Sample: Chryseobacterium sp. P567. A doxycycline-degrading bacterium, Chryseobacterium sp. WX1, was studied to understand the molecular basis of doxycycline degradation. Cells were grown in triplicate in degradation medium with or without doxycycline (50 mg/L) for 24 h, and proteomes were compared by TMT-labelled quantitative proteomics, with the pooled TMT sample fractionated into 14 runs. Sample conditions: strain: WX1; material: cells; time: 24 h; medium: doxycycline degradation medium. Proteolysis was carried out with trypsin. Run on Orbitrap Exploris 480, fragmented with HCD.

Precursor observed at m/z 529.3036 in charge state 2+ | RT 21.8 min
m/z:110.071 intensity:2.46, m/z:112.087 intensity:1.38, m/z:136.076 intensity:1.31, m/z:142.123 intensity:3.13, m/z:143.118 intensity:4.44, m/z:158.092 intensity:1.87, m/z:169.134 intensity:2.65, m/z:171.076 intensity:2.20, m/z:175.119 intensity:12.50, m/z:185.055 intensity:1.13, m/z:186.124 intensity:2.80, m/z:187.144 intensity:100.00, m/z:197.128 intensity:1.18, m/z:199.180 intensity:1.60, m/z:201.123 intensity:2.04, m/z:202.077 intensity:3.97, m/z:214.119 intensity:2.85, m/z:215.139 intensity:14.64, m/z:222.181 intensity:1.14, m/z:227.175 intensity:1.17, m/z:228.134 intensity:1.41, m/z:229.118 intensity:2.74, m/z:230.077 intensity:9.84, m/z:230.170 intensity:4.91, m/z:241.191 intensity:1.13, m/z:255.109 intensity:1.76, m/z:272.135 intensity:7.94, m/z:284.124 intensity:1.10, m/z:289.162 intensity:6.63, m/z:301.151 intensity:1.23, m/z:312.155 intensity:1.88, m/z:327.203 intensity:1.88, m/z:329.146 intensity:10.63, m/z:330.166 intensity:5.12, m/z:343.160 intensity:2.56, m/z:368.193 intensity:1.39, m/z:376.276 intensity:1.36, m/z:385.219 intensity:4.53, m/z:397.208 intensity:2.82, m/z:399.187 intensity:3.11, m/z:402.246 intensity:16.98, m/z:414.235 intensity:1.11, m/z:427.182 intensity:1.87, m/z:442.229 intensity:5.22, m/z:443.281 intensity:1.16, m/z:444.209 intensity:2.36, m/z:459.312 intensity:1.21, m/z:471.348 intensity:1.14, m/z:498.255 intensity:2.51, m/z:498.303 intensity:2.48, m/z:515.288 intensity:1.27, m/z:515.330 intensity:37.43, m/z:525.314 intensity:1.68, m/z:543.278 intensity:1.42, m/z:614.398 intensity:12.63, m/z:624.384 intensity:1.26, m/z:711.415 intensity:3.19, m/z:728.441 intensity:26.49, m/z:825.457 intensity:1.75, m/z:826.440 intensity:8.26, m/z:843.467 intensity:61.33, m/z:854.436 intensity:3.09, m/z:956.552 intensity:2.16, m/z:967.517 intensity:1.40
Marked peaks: 112.087: R-NH3 immonium | 158.092: y1-NH3 | 175.119: y1 | 186.124: int. NV-CO | 187.144: a2 | 197.128: b2-H2O | 199.180: int. LI-CO | 201.123: int. LD-CO | 214.119: int. NV | 215.139: b2 | 227.175: int. LI | 228.134: int. IN | 229.118: int. LD | 230.077: int. DN | 272.135: y2-NH3 | 289.162: y2 | 312.155: b3-H2O | 327.203: int. NVL | 329.146: int. DNV | 330.166: b3 | 343.160: int. LDN | 385.219: y3-NH3 | 402.246: y3 | 427.182: b4-NH3 | 442.229: int. LDNV | 444.209: b4 | 498.303: y4-NH3 | 515.330: y4 | 543.278: b5 | 614.398: y5 | 711.415: y6-NH3 | 728.441: y6 | 825.457: y7-H2O | 826.440: y7-NH3 | 843.467: y7 | 956.552: y8
Suggested sequence: TLDNVLINR
Estimated confidence: 99%
Mods: none; Explained intensity: 87%; Bonds covered: 8 of 8; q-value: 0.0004; Order not fixed by the main ion series: none